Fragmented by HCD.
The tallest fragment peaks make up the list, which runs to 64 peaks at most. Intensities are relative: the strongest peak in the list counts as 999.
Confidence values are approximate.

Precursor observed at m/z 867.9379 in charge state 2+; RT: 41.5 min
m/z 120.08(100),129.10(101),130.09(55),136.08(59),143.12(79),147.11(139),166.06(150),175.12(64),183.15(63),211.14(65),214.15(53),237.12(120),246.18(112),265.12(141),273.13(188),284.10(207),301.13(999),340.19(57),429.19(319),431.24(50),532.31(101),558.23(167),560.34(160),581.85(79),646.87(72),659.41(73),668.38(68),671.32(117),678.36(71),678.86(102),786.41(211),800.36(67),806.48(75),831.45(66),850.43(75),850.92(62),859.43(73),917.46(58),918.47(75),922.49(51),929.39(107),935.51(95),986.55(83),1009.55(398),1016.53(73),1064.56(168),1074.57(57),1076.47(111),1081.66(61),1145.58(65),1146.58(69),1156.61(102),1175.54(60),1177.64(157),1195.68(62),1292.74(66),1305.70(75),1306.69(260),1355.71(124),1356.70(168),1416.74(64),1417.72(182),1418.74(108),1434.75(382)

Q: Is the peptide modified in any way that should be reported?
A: Modifications to report: none.

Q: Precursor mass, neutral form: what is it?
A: 1733.861 Da [(m/z − 1.00728) × 2].

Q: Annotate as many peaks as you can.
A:
- y1, 147.11
- y2, 246.18
- y5, 560.34
- y6, 659.41
- y7, 806.48
- y8, 935.51
- y9, 1064.56
- y10, 1177.64
- y11, 1306.69
- y12, 1434.75
- y13^2, 786.41
- b2, 301.13
- b3, 429.19
- b4, 558.23
- b5, 671.32
- b6, 800.36
- b7, 929.39
- b8, 1076.47
- b9, 1175.54
- y1-H2O, 129.10
- y1-NH3, 130.09
- y12-H2O, 1416.74
- y12-NH3, 1417.72
- a2, 273.13
- precursor-NH3^2, 859.43
- Imm-F, 120.08
- Imm-Y, 136.08

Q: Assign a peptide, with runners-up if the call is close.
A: YHQEIEEFVSNLVK
How sure: secure, 99%

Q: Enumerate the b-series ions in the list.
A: b2, b3, b4, b5, b6, b7, b8 and b9.

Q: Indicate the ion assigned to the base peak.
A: m/z 301.13 is due to b2, that is, the first 2 residues (YH), charge 1+.

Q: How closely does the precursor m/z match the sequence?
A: Error in ppm: -0.7 (calculated m/z 867.9385).